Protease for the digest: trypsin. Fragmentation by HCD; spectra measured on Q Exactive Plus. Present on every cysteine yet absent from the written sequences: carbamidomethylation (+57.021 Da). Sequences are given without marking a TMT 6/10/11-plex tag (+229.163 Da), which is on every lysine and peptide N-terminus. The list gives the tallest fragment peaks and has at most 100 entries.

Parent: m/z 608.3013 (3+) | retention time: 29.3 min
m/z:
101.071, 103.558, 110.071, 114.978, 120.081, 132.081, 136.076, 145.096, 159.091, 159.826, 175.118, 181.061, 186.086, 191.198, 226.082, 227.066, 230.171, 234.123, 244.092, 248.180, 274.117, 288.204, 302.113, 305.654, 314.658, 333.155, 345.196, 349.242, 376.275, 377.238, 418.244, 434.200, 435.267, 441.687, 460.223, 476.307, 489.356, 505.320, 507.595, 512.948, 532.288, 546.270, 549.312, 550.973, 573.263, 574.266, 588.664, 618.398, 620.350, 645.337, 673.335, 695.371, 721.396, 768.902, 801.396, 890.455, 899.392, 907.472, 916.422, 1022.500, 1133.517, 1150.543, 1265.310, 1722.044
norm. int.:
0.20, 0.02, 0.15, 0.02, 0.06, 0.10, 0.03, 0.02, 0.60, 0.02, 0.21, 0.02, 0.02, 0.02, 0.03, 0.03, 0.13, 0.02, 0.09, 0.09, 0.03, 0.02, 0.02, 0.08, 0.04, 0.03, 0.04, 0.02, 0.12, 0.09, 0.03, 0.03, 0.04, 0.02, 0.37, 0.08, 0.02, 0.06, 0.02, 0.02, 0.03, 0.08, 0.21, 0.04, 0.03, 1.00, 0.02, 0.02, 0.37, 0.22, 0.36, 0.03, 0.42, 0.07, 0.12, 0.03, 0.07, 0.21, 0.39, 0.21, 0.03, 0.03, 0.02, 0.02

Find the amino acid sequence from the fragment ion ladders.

The precursor is at m/z 608.3013, its charge is 3+, and its neutral mass is 1821.882 Da.

y-ion ladder, read starting at the C-terminus, from H2O plus a proton (19.018):
y1 175.118: +156.100 = R
y2 288.204: +113.086 = L/I
y3 435.267: +147.063 = F
y4 549.312: +114.045 = N
y5 620.350: +71.038 = A
y6 721.396: +101.046 = T
y7 907.472: +186.076 = W
y8 1022.500: +115.028 = D
Last y ion to whole peptide (MH+): 800.39 = a gap, not read here

Stepping through the b ions from the N-terminus, beginning from a proton (1.007):
b1 345.196: +344.189 = D with the terminal +229.16
b2 460.223: +115.027 = D
b3 574.266: +114.043 = N
b4 673.335: +99.069 = V
b5 801.396: +128.061 = Q
b6 916.422: +115.026 = D

Result: DDNVQDWTANFLR, 1821.885 Da (calculated). The masses do not tell L from I, so that choice is not read from the ladders.

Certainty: 0.99
Ion assignments: {"101.071": "imm. Q", "120.081": "imm. F", "159.091": "imm. W", "175.118": "y1", "186.086": "int(AN)", "230.171": "intact tag", "244.092": "int(QD)", "274.117": "int(DW-CO)", "288.204": "y2", "302.113": "int(DW)", "333.155": "int(ANF)", "345.196": "b1", "418.244": "y3-NH3", "434.200": "int(TANF)", "435.267": "y3", "460.223": "b2", "532.288": "y4-NH3", "546.270": "a3", "549.312": "y4", "574.266": "b3", "620.350": "y5", "645.337": "a4", "673.335": "b4", "721.396": "y6", "801.396": "b5", "890.455": "y7-NH3", "899.392": "b6-NH3", "907.472": "y7", "916.422": "b6", "1022.500": "y8"}